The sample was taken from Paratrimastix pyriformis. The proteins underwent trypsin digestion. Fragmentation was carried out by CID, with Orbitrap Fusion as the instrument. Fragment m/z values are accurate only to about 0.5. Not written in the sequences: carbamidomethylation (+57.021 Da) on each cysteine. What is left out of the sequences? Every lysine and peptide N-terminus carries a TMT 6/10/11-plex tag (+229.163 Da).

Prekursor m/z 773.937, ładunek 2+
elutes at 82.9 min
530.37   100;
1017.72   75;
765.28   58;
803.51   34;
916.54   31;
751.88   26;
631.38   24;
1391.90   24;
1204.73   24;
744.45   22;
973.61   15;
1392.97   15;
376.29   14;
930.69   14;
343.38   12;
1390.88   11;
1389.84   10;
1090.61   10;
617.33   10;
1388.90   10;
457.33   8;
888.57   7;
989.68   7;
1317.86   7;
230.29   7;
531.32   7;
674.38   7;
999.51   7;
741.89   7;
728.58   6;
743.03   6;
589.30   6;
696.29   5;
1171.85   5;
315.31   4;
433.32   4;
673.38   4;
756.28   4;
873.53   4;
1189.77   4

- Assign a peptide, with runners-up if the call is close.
  LNCGELTPGK 0.99

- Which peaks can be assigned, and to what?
  y1 = 376.29, y2 = 433.32, y3 = 530.37, y4 = 631.38, y5 = 744.45, y6 = 873.53, y7 = 930.69, y8 = 1090.61, y9 = 1204.73, b1 = 343.38, b2 = 457.33, b3 = 617.33, b4 = 674.38, b5 = 803.51, b6 = 916.54, b7 = 1017.72, b9 = 1171.85, b7-18 = 999.51, a1 = 315.31, a3 = 589.30, a6 = 888.57, a7 = 989.68, precursor-18^2+ = 765.28, y3 M+1 = 531.32

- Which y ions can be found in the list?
  y1, y2, y3, y4, y5, y6, y7, y8 and y9.